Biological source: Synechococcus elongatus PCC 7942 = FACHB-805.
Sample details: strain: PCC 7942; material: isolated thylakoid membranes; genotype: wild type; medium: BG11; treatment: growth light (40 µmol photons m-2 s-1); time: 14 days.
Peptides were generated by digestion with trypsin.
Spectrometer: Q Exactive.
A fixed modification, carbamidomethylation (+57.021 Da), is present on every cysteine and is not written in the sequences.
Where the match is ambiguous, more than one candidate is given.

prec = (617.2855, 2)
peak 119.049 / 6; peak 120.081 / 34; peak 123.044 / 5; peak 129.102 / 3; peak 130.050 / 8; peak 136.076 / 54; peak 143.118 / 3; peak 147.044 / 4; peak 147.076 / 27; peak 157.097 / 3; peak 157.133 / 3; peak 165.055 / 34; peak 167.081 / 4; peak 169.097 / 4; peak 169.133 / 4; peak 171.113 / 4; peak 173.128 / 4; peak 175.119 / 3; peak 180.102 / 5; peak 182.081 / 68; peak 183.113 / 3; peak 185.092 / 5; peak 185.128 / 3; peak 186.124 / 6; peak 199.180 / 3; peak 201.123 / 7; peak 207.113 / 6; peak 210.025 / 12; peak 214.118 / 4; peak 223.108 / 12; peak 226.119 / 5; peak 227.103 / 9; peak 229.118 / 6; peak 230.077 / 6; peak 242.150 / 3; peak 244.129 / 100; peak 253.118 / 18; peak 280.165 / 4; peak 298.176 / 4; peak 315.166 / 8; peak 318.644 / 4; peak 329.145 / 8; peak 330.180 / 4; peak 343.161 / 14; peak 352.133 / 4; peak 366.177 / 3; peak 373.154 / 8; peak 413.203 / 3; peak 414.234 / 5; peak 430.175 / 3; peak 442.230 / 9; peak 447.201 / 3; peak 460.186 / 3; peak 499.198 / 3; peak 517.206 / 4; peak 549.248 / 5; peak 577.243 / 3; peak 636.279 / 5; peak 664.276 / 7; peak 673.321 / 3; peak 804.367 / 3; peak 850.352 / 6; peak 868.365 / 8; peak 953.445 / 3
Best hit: SPGAM(+15.99)GFFGLAY
P(correct): 0.98
Mods: oxidation on M5
Molecular formula: C58H80N12O16S
Calculated mass: 1232.5536 Da
Mass error: +2.3 ppm
Matched intensity: 41%
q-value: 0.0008
Protein: Phosphate-binding protein (Synpcc7942_2444, Q31KE5)
Location: 213-224
Organism: Synechococcus elongatus
Residues whose order the peaks leave open: S1-P2, G3-M5, F8-G9
Marked peaks: 182.08 -> y1, 253.12 -> y2, 185.09 -> b2, 460.19 -> b5, 517.21 -> b6, 664.28 -> b7, 868.37 -> b9, 167.08 -> b2-H2O, 499.20 -> b6-H2O, 804.37 -> b9-CH4SO, 850.35 -> b9-H2O, 157.10 -> a2, 214.12 -> a3, 636.28 -> a7, 226.12 -> internal-PGA, 242.15 -> internal-GLA, 352.13 -> internal-M(+15.99)GF, 373.15 -> internal-PGAM(+15.99), 430.18 -> internal-PGAM(+15.99)G, 577.24 -> internal-PGAM(+15.99)GF, 120.08 -> imm F, 136.08 -> imm Y